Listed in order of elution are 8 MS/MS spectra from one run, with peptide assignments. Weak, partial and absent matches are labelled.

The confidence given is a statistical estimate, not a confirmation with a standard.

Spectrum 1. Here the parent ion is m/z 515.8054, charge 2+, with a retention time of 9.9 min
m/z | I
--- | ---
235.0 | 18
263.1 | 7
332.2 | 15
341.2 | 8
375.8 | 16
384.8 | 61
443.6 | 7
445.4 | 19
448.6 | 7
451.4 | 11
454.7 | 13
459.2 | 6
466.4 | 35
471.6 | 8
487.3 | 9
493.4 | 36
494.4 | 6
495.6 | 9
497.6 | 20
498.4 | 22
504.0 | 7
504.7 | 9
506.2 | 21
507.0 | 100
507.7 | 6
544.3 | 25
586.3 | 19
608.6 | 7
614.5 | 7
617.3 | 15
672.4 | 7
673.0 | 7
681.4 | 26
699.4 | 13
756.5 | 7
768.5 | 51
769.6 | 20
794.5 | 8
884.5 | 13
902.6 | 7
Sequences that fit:
* VYSHVLK(cam)K [75%]
Assignments:
| m/z | ion |
|---|---|
| 235.0 | a2+ or b4-H2O++ |
| 263.1 | b2+ |
| 332.2 | y2+ |
| 375.8 | y6-H2O++ |
| 384.8 | y6++ |
| 445.4 | y3+ |
| 459.2 | a4+ |
| 466.4 | y7++ |
| 487.3 | b4+ |
| 507.0 | parent-H2O++ |
| 544.3 | y4+ |
| 586.3 | b5+ |
| 681.4 | y5+ |
| 699.4 | b6+ |
| 768.5 | y6+ |
| 769.6 | y6+ isotope |
| 884.5 | b7+ |

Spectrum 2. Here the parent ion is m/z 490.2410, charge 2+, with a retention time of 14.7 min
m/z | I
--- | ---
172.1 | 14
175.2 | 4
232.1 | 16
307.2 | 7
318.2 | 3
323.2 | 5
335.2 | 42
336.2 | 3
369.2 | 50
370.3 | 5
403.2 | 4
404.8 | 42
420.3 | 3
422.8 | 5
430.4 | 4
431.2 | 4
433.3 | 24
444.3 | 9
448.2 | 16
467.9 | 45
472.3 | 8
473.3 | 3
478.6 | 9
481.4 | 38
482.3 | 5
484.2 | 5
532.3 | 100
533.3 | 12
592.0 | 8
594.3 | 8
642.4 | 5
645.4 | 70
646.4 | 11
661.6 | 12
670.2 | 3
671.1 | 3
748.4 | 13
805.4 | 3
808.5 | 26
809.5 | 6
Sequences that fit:
* (cam)-GGYLYHGR [80%]
Assignments:
| m/z | ion |
|---|---|
| 172.1 | b2+ |
| 175.2 | y1+ |
| 232.1 | y2+ |
| 307.2 | a3+ |
| 323.2 | y5++ |
| 335.2 | b3+ |
| 369.2 | y3+ |
| 370.3 | y3+ isotope |
| 403.2 | b7++ |
| 404.8 | y6++ |
| 420.3 | a4+ |
| 433.3 | y7++ |
| 448.2 | b4+ |
| 481.4 | parent-H2O++ |
| 532.3 | y4+ |
| 533.3 | y4+ isotope |
| 594.3 | b5-NH3+ |
| 645.4 | y5+ |
| 646.4 | y5+ isotope |
| 748.4 | b6+ |
| 805.4 | b7+ |
| 808.5 | y6+ |
| 809.5 | y6+ isotope |

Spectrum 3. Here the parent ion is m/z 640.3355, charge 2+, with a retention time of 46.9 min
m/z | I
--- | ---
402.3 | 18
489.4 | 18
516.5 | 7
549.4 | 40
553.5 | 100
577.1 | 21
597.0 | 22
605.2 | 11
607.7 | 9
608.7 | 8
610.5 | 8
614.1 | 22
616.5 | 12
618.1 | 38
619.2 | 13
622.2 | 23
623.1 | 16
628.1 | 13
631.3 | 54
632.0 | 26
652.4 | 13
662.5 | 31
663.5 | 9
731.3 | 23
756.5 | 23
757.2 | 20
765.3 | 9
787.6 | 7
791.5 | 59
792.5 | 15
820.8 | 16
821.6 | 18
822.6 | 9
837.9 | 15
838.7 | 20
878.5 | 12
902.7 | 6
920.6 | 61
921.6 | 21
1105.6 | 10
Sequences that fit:
* SSK(cam)EELFNLR [70%]
* (cam)-SSKEELFNLR [5%]
Assignments (top candidate):
| m/z | ion |
|---|---|
| 402.3 | y3+ |
| 489.4 | b4+ |
| 549.4 | y4+ |
| 553.5 | y8++ or b9++ |
| 597.0 | y9++ |
| 631.3 | parent-H2O++ |
| 662.5 | y5+ |
| 663.5 | y5+ isotope |
| 731.3 | b6+ |
| 791.5 | y6+ |
| 792.5 | y6+ isotope |
| 878.5 | b7+ |
| 902.7 | y7-H2O+ |
| 920.6 | y7+ |
| 921.6 | y7+ isotope |
| 1105.6 | b9+ or y8+ |

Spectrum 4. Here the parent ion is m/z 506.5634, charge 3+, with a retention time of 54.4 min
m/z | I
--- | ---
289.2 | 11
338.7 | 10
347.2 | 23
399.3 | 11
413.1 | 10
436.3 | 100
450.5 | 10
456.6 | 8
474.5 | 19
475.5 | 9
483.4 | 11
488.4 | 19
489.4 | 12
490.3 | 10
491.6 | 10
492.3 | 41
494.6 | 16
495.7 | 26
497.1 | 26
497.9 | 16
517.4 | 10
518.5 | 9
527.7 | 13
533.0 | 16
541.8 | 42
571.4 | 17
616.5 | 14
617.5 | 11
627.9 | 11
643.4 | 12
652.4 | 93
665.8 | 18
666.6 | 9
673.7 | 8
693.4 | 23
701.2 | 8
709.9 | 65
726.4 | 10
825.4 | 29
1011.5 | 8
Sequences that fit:
* VDGSHEAEWAFNR [99%]
Chemical formula: C66H92N20O22
Calculated monoisotopic mass: 1516.6695 Da
Precursor error: -0.7 ppm
Matched intensity: 49%
Backbone bonds with an ion: 6 of 12
Residues the ladder does not order: G3-E8, N12-R13
Assignments:
| m/z | ion |
|---|---|
| 289.2 | y2+ |
| 347.2 | y5++ |
| 413.1 | b8++ |
| 436.3 | y3+ |
| 541.8 | b10++ |
| 652.4 | y11++ |
| 693.4 | y5+ |
| 709.9 | y12++ |
| 825.4 | b8+ |
| 1011.5 | b9+ |

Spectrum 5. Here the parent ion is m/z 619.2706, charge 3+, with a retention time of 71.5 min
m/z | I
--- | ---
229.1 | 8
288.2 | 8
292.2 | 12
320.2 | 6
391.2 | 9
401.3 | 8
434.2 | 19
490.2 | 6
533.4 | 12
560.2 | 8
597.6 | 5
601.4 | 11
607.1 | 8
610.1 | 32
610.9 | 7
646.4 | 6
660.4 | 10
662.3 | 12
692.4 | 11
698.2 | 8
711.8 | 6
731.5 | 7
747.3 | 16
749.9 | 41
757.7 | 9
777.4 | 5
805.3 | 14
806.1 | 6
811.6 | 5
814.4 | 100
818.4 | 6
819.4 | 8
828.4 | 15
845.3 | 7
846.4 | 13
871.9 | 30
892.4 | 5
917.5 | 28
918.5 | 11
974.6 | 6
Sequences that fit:
* LDEN(deam)GRFMDDEVVC(cam)R [95%]
Chemical formula: C75H118N22O29S2
Calculated monoisotopic mass: 1854.7876 Da
Precursor error: +1.2 ppm
Matched intensity: 49%
Backbone bonds with an ion: 9 of 14
Residues the ladder does not order: G5-M8, V13-R15
Assignments:
| m/z | ion |
|---|---|
| 229.1 | b2+ |
| 434.2 | y3+ |
| 533.4 | y4+ |
| 597.6 | b10++ |
| 662.3 | y5+ or b11++ |
| 692.4 | y11++ |
| 711.8 | b12++ |
| 749.9 | y12++ |
| 777.4 | y6+ |
| 805.3 | y13-H2O++ or a7+ |
| 814.4 | y13++ |
| 871.9 | y14++ |
| 892.4 | y7+ |

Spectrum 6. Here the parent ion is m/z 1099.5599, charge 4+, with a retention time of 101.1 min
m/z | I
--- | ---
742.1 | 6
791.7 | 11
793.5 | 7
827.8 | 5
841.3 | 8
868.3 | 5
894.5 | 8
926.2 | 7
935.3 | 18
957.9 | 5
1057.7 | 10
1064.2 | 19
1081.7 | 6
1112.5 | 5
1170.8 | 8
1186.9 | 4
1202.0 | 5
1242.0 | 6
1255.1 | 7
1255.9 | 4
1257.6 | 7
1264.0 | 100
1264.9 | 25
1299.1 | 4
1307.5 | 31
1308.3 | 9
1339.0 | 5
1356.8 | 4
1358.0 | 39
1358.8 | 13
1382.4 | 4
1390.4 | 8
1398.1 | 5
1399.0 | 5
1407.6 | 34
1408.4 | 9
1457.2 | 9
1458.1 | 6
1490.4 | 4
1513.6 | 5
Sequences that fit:
* LLGVEIKEDDEKLVVTSPGYQSFN(deam)TPHQVLYTGNSGTTTR [45%]
* LLGVEIKEDDEKLVVTSPGYQSFNTPHQVLYTGNSGTTTR at M+1 [20%]
* LLGVEIKEDDEKLVVTSPGYQSFNTPHQ(deam)VLYTGNSGTTTR [15%]
* LLGVEIKEDDEKLVVTSPGYQ(deam)SFNTPHQVLYTGNSGTTTR [10%]
Assignments (top candidate):
| m/z | ion |
|---|---|
| 742.1 | b13++ |
| 791.7 | b14++ |
| 793.5 | y8+ |
| 841.3 | b15++ |
| 894.5 | y9+ |
| 935.3 | b17++ |
| 1057.7 | y10+ |
| 1170.8 | y11+ |
| 1264.0 | y23++ |
| 1358.0 | y25++ |
| 1407.6 | y26++ |
| 1457.2 | y27++ |

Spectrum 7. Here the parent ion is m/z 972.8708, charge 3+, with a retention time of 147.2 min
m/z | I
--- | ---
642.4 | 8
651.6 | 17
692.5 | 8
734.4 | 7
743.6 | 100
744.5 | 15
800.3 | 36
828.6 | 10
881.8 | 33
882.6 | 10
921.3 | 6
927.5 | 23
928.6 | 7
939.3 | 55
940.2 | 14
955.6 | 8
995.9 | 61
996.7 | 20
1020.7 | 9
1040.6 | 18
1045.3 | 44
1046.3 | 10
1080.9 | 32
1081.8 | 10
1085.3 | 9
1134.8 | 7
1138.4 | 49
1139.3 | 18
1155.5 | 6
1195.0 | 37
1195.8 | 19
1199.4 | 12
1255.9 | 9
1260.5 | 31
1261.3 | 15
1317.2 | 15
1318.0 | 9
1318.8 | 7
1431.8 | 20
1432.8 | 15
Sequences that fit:
* GVQLMLDAVIDYLPSPLDVK(cam)PIIGHR [20%]
* GVQLMLDAVIDYLPSPLD(cam)VKPIIGHR [10%]
* GVQLMLDAVIDYLPSPLDVKPIIGH(cam)R [5%]
Assignments (top candidate):
| m/z | ion |
|---|---|
| 642.4 | b6+ |
| 651.6 | y11++ |
| 692.5 | y6+ |
| 734.4 | y13-H2O++ |
| 743.6 | y13++ |
| 800.3 | y14++ |
| 828.6 | b8+ |
| 881.8 | y15++ |
| 921.3 | y24+++ |
| 927.5 | b9+ |
| 928.6 | b9+ isotope |
| 939.3 | y16++ |
| 995.9 | y17++ |
| 1020.7 | b19++ |
| 1040.6 | b10+ |
| 1045.3 | y18++ |
| 1080.9 | y19++ |
| 1138.4 | y20++ |
| 1155.5 | b11+ |
| 1195.0 | y21++ |
| 1260.5 | y22++ |
| 1317.2 | y23++ |
| 1431.8 | b13+ |
| 1432.8 | b13+ isotope |

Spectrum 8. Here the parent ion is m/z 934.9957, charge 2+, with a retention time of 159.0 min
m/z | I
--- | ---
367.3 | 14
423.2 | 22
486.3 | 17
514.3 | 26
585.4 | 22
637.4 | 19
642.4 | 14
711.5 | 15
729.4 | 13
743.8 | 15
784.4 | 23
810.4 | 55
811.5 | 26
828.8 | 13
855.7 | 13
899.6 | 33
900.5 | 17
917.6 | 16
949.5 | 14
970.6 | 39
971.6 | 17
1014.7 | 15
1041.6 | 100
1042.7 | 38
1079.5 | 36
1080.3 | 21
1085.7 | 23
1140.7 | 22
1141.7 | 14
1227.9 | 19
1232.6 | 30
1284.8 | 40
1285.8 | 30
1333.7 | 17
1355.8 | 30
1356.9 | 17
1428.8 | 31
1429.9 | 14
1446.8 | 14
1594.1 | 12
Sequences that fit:
* (+26)-VLAGFAGSVADAFTLFEK [90%]
Calculated monoisotopic mass: 1867.9720 Da
Precursor error: +2.6 ppm
Matched intensity: 89%
Backbone bonds with an ion: 13 of 17
Residues the ladder does not order: V1-G4, E17-K18
Assignments:
| m/z | ion |
|---|---|
| 367.3 | b4+ |
| 423.2 | y3+ |
| 486.3 | a5+ |
| 514.3 | b5+ |
| 585.4 | b6+ |
| 637.4 | y5+ |
| 642.4 | b7+ |
| 711.5 | b8-H2O+ |
| 729.4 | b8+ |
| 784.4 | y6+ |
| 810.4 | b9-H2O+ |
| 811.5 | b9-H2O+ isotope |
| 828.8 | b9+ |
| 855.7 | y7+ |
| 899.6 | b10+ |
| 900.5 | b10+ isotope |
| 970.6 | y8+ |
| 971.6 | y8+ isotope |
| 1014.7 | b11+ |
| 1041.6 | y9+ |
| 1042.7 | y9+ isotope |
| 1085.7 | b12+ |
| 1140.7 | y10+ |
| 1141.7 | y10+ isotope |
| 1227.9 | y11+ |
| 1232.6 | b13+ |
| 1284.8 | y12+ |
| 1285.8 | y12+ isotope |
| 1333.7 | b14+ |
| 1355.8 | y13+ |
| 1356.9 | y13+ isotope |
| 1428.8 | b15-H2O+ |
| 1429.9 | b15-H2O+ isotope |
| 1446.8 | b15+ |
| 1594.1 | b16+ |

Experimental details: The sample comes from Staphylococcus aureus subsp. aureus str. Newman. Conditions of this sample: strain: Newman; material: cells; medium: chemically defined medium without methionine; treatment: methionine addition after methionine deprivation; dose: 10 mM methionine; time: 240 min after methionine addition; method: Orbitrap Elite, label-free. Digest: trypsin. Fragmentation mode: CID. Fragment tolerance: 0.5 m/z.